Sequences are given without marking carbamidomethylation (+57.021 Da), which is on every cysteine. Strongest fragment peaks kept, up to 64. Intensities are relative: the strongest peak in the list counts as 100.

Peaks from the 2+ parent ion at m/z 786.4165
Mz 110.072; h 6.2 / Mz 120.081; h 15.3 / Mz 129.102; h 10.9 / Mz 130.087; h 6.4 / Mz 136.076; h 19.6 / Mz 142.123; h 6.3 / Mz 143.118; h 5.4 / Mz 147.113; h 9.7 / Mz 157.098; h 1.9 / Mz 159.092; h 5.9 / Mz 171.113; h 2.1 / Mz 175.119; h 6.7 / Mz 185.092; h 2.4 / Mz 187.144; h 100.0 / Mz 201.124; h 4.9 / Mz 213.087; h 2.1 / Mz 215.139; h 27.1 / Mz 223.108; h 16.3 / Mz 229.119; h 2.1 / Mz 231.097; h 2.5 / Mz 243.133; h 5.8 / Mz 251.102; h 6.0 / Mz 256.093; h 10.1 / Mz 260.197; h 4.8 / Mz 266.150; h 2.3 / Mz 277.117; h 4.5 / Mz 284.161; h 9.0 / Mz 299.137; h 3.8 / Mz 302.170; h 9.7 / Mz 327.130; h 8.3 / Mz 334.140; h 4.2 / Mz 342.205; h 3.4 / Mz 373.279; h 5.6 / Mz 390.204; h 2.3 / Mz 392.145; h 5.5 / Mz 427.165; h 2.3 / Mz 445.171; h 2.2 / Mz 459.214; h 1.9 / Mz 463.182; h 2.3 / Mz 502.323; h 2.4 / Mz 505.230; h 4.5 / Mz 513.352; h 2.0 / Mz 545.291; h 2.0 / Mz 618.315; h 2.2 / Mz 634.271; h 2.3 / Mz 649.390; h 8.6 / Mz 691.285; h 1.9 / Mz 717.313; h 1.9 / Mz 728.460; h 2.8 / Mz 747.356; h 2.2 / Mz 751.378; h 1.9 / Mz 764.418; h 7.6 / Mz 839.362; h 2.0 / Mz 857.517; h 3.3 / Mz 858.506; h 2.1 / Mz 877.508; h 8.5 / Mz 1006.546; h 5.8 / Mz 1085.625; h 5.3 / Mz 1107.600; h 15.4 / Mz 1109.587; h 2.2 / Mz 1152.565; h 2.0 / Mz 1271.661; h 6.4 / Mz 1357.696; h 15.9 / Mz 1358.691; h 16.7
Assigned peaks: y1 +K = 147.113, y2 +I = 260.197, y3 +L = 373.279, y4 +E = 502.323, y5 +F = 649.390, y6 +D = 764.418, y7 +L = 877.508, y8 +E = 1006.546, y9 +T = 1107.600, y11 +SY = 1357.696, b2 +TI = 215.139, b3 +S = 302.170, y1-H2O = 129.102, y1-NH3 = 130.087, y9-H2O^2 = 545.291, b3-H2O = 284.161, a2 = 187.144, IS internal = 201.124, TE-H2O internal = 213.087, SY-CO internal = 223.108, LD internal = 229.119, TE internal = 231.097, EL internal = 243.133, SY internal = 251.102, FE internal = 277.117, FEL internal = 390.204, DFE internal = 392.145, ELDF internal = 505.230, immonium F = 120.081, immonium Y = 136.076, y11+i = 1358.691
Possible identities:
* TISYTELDFELIK: 0.99
Molecular formula: C73H114N14O24
Precursor mass error: +3.4 ppm
Matched intensity: 75%
Backbone bonds with an ion: 11 of 12
Protein: Olfactomedin-4 (OLFM4, Q6UX06)
Position in protein: 148-160
Organism: Homo sapiens
Precursor neutral mass: 1570.818 Da

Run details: Material from Homo sapiens was analysed. Conditions of this sample: material: colon mucosa biopsy (sigmoid); clinical group: ulcerative colitis (non-inflamed tissue); method: nanoLC C18, Q Exactive Plus, positive DDA, label-free. For these spectra the fragmentation method was HCD.